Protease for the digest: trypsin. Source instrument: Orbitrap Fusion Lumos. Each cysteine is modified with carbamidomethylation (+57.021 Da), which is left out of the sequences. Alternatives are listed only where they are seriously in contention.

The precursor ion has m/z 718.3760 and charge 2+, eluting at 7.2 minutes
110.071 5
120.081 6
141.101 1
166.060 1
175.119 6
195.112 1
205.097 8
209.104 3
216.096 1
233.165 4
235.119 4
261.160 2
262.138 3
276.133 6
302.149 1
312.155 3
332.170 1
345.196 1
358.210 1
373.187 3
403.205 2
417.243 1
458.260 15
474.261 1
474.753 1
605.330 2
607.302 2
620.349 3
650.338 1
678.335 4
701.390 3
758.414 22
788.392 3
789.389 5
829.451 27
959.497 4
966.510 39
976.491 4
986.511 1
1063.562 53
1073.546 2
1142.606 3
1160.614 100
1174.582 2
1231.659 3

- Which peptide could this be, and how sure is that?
  - FGAPPHAGGGIGLER: 99%

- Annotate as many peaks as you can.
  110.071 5 immonium H
120.081 6 immonium F
141.101 1 unknown
166.060 1 unknown
175.119 6 y1
195.112 1 int. PP
205.097 8 b2
209.104 3 int. HA
216.096 1 unknown
233.165 4 unknown
235.119 4 int. PH
261.160 2 unknown
262.138 3 unknown
276.133 6 b3
302.149 1 unknown
312.155 3 unknown
332.170 1 int. PPH
345.196 1 unknown
358.210 1 unknown
373.187 3 b4
403.205 2 int. APPH
417.243 1 y3
458.260 15 unknown
474.261 1 y4
474.753 1 y10-H2O^2
605.330 2 unknown
607.302 2 b6
620.349 3 unknown
650.338 1 a7
678.335 4 b7
701.390 3 y7
758.414 22 y8
788.392 3 unknown
789.389 5 unknown
829.451 27 y9
959.497 4 unknown
966.510 39 y10
976.491 4 unknown
986.511 1 unknown
1063.562 53 y11
1073.546 2 unknown
1142.606 3 y12-H2O
1160.614 100 y12
1174.582 2 unknown
1231.659 3 y13

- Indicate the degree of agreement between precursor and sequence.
  The mass error is +0.5 ppm, as the calculated m/z is 718.3757.

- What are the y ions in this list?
  y1, y3, y4, y7, y8, y9, y10, y11, y12 and y13.

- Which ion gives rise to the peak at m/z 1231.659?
  The identity of the m/z 1231.659 peak is y13: the last 13 residues (APPHAGGGIGLER), charge 1+.